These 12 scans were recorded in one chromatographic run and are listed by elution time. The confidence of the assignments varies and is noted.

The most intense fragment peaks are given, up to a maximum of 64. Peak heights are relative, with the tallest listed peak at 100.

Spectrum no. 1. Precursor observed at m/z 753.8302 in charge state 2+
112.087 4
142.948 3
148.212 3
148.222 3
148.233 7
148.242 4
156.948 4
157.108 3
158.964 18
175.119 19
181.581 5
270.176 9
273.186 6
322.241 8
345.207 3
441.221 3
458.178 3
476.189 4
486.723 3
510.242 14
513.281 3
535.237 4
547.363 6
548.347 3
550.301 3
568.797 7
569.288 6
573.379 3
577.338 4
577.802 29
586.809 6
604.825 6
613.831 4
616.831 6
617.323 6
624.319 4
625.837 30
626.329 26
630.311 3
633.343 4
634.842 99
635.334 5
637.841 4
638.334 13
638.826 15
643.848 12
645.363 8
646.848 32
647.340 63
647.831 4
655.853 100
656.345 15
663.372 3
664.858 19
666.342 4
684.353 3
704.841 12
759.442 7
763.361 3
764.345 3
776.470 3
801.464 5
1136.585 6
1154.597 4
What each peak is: none
Top candidate: not identified

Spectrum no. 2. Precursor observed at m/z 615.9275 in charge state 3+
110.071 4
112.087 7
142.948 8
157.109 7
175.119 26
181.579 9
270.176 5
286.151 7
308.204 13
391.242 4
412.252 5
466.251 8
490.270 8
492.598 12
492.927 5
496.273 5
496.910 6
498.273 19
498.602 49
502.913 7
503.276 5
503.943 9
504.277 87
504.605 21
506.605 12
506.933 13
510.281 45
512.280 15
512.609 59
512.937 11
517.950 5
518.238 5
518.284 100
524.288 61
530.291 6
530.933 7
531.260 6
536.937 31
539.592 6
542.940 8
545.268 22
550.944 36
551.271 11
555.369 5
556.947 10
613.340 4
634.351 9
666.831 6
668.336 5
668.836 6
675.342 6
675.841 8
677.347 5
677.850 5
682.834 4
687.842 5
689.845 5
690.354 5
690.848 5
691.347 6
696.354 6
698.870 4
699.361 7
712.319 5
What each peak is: none
Top candidate: unassigned

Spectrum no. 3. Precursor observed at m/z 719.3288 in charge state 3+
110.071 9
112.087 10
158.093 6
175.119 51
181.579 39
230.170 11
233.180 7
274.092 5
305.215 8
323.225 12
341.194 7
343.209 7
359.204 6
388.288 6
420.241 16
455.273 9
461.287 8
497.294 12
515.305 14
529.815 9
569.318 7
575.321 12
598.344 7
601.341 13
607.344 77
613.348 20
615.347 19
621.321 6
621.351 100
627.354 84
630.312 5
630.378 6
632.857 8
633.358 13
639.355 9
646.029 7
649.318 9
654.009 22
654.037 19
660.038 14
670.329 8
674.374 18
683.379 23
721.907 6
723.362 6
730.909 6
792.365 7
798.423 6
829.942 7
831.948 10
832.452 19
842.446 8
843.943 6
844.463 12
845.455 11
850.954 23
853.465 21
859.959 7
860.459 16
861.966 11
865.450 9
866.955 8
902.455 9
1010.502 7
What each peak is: none
Top candidate: none found

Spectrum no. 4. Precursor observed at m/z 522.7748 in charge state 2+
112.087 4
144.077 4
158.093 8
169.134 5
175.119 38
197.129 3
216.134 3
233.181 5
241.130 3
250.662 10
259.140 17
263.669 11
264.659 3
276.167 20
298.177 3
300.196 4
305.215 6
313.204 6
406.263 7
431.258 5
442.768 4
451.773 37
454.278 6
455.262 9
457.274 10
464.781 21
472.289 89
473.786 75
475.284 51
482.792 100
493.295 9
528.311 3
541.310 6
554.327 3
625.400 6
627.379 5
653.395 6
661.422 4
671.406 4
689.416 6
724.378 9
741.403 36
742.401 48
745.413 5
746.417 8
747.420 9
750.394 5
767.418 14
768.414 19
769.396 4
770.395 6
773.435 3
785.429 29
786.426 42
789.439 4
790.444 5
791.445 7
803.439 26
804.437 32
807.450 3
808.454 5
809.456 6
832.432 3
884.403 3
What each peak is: none
Top candidate: no reliable match

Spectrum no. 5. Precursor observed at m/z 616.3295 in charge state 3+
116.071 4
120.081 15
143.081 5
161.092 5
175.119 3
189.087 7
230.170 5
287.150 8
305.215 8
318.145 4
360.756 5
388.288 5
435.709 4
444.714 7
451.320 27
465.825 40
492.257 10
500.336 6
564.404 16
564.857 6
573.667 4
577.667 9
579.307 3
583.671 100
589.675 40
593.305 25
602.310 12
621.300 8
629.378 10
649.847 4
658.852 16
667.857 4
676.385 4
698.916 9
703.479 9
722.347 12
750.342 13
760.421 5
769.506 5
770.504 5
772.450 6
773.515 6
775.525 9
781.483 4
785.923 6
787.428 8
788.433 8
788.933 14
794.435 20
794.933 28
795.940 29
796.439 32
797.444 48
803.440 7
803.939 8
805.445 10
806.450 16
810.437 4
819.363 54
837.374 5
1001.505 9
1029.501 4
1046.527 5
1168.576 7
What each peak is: none
Top candidate: no reliable match

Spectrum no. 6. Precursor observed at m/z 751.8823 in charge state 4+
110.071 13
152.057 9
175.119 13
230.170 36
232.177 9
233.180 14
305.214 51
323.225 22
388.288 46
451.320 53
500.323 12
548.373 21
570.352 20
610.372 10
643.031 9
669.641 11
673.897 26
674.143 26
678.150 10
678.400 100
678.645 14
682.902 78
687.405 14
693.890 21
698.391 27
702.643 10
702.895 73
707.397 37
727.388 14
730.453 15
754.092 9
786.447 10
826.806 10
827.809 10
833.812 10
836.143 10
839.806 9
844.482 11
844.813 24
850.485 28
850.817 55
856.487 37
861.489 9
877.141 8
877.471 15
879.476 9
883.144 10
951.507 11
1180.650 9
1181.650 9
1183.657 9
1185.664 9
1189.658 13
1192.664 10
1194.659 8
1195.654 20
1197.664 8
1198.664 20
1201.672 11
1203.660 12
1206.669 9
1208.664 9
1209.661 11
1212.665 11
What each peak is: none
Top candidate: no peptide assigned

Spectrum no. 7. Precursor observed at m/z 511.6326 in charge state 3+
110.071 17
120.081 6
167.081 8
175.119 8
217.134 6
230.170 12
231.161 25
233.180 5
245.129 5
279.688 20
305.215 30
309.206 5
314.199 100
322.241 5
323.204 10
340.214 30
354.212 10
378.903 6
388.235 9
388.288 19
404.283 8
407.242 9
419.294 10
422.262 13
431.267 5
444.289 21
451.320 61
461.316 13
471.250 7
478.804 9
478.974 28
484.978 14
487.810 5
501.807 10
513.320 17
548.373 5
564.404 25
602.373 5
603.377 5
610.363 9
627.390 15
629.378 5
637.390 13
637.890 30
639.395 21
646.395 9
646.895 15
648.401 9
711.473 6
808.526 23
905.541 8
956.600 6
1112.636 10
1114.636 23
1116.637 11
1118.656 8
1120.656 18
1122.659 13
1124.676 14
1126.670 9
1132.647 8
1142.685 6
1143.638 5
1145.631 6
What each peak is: 451.32: y1; 564.40: y2; 711.47: y3; 808.53: y4; 461.32: b1; 231.16: b1^2; 279.69: b2^2; 627.39: b3-H3PO4; 314.20: b3-H3PO4^2; 478.97: parent-H3PO4^3; 120.08: imm. F; 305.22: whole tag
Top candidate: (+304.21)-RPS(+79.97)PFLK(+304.21) (confidence 95%)
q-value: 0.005 | Residues whose order the peaks leave open: none

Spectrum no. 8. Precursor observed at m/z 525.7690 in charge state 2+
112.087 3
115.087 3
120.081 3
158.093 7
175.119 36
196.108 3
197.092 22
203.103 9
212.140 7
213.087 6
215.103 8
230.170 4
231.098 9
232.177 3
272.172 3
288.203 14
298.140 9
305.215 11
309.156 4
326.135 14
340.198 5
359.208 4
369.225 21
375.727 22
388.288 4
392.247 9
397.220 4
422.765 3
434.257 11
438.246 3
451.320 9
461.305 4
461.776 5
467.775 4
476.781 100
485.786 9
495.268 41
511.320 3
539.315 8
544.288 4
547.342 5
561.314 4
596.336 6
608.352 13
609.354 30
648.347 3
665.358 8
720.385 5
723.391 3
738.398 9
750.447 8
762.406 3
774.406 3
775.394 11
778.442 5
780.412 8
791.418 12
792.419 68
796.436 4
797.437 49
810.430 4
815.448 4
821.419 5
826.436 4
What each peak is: none
Top candidate: no reliable match

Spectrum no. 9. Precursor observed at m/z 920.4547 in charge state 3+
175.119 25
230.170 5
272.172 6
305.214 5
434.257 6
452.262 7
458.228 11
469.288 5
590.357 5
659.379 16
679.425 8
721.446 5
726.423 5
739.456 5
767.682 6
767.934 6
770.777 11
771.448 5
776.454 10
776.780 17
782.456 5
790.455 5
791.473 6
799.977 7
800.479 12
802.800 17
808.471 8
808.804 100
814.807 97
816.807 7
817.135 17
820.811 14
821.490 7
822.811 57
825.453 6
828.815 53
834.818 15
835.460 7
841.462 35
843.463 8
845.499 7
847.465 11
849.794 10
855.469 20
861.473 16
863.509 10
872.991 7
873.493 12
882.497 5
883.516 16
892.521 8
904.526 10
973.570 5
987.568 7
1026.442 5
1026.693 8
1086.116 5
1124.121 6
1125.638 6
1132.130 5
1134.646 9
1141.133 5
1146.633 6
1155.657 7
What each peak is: none
Top candidate: no peptide assigned

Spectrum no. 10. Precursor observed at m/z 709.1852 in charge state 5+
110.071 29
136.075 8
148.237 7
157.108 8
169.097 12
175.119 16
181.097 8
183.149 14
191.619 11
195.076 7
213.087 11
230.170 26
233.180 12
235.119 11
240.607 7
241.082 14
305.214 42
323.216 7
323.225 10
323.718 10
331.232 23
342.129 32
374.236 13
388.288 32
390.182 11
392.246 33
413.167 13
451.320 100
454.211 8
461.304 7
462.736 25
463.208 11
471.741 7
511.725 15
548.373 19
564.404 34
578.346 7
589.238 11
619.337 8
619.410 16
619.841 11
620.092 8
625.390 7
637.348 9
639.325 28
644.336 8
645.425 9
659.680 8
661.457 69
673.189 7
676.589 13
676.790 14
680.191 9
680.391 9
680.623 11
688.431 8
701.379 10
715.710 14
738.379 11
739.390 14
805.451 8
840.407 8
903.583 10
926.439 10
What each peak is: 451.32: y1; 548.37: y2; 661.46: y3; 331.23: y3^2; 903.58: y5; 392.25: b1; 136.08: imm. Y; 305.21: whole tag
Top candidate: (+304.21)-SLGLTGY(+79.97)DFFWIVPSLVSGNTELIPK(+304.21) (confidence 35%); or (+304.21)-SLGLT(+79.97)GYDFFWIVPSLVSGNTELIPK(+304.21) (confidence 15%); or something else (confidence 50%)
The doubt is over which residue is modified.

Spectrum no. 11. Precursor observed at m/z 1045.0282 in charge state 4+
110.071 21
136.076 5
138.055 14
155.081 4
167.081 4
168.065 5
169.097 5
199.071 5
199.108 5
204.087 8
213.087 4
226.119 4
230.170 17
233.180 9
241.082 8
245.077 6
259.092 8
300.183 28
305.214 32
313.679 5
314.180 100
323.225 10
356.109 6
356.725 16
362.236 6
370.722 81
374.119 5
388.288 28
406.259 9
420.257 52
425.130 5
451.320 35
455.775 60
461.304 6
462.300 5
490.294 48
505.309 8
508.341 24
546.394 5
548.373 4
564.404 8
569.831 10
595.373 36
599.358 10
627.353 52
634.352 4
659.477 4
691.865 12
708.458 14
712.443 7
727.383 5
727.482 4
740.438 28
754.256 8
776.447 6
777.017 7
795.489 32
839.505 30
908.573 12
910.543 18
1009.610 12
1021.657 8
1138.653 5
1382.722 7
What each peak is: 451.32: y1; 490.29: b2; 627.35: b3; 314.18: b3^2; 740.44: b4; 370.72: b4^2; 462.30: a2; 599.36: a3; 712.44: a4; 110.07: imm. H; 136.08: imm. Y; 305.21: whole tag
Top candidate: (+304.21)-QGHIPELQEY(+79.97)VK(+304.21)YK(+304.21)Y(+79.97)AM(+15.99)DEADEK(+304.21) (confidence 10%); or (+304.21)-QGHIPELQEY(+79.97)VK(+304.21)Y(+79.97)K(+304.21)YAM(+15.99)DEADEK(+304.21) (confidence 10%); or (+304.21)-QGHIPELQEYVK(+304.21)Y(+79.97)K(+304.21)Y(+79.97)AM(+15.99)DEADEK(+304.21) (confidence 10%); or something else (confidence 70%)
The doubt is over which residue is modified.

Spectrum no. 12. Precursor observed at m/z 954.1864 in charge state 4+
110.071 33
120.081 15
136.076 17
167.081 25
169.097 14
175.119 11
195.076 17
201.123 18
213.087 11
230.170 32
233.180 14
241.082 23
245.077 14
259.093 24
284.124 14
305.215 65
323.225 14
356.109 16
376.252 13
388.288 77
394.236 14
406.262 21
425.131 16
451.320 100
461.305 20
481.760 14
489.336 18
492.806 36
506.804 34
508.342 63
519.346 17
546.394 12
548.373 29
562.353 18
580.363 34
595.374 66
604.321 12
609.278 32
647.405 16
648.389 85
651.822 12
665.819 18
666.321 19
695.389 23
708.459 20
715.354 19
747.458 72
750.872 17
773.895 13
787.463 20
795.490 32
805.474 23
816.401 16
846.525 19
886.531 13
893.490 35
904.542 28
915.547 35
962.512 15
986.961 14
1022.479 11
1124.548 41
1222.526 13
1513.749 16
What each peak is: none
Top candidate: unknown

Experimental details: The sample originates from Homo sapiens. Recorded for this sample: material: cortical organoids. Enzymatic digestion was performed using trypsin. How were the spectra acquired? On Orbitrap Fusion Lumos, using HCD.